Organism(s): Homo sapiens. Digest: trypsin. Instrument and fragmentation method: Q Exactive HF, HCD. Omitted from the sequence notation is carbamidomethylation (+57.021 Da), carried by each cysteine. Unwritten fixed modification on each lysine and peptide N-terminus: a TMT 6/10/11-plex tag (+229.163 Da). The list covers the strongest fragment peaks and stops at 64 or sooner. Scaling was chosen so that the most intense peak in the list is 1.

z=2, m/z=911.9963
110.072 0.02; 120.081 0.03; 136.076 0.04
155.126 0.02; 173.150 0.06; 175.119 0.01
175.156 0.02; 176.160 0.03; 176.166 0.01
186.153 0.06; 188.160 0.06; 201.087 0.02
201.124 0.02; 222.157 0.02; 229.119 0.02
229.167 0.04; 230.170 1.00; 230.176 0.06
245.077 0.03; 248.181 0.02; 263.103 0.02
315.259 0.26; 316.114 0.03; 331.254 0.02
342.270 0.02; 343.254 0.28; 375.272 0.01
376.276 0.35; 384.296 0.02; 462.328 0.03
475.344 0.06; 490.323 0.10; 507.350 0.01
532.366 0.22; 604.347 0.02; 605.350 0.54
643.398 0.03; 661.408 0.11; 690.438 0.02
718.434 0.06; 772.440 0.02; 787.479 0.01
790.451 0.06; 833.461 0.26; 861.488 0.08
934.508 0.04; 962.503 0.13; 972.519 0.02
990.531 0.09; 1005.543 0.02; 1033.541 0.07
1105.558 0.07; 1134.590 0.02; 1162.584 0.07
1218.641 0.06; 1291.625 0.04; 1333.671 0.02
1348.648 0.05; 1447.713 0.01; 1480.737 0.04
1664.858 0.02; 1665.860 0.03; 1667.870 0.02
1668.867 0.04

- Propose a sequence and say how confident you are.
  IFDIDEAEEGVK
Match probability: 99%

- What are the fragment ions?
  120.08: imm F | 201.09: internal-EA | 201.12: internal-DI-CO | 229.12: internal-DI | 230.17: cleaved tag | 245.08: internal-DE | 263.10: internal-FD | 315.26: a1 | 316.11: internal-DEA | 343.25: b1 | 376.28: y1 | 462.33: a2 | 475.34: y2 | 490.32: b2 | 532.37: y3 | 605.35: b3 | 643.40: y4-H2O | 661.41: y4 | 690.44: a4 | 718.43: b4 | 772.44: y5-H2O | 790.45: y5 | 833.46: b5 | 861.49: y6 | 934.51: a6 | 962.50: b6 | 972.52: y7-H2O | 990.53: y7 | 1005.54: a7 | 1033.54: b7 | 1105.56: y8 | 1134.59: a8 | 1162.58: b8 | 1218.64: y9 | 1291.63: b9 | 1333.67: y10 | 1348.65: b10 | 1447.71: b11 | 1480.74: y11

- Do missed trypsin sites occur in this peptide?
  No, none.

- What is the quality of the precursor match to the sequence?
  m/z calculated: 911.9956. Resulting error: +0.8 ppm.